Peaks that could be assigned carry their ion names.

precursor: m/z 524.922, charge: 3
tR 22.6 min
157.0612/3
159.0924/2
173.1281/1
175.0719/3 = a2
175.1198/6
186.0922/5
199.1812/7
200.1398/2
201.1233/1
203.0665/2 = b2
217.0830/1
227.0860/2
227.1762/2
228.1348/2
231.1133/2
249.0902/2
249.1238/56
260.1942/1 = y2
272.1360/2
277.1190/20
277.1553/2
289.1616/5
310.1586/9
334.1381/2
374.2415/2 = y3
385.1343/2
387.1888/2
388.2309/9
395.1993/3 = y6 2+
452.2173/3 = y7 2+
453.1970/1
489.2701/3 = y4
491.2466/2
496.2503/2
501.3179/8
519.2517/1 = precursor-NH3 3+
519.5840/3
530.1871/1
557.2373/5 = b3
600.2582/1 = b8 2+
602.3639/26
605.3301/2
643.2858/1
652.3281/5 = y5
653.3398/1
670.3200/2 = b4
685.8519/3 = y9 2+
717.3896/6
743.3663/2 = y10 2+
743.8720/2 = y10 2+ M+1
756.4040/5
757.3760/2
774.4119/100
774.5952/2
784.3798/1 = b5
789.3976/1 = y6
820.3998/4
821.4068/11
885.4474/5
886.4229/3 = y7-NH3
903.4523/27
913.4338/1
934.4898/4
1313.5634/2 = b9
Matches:
- SDK[Biotin]INHYDNIK (0.40)
Measured neutral mass: 1571.744 Da

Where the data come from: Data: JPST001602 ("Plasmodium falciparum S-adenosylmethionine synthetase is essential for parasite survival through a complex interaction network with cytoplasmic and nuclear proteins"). Sample conditions: organism: Plasmodium falciparum; strain: NF54; extract: streptavidin pull-down of biotinylated proteins; method: nanoLC-MS/MS Orbitrap Exploris 480 DDA positive mode. Proteolysis: trypsin. Fragmentation type: HCD.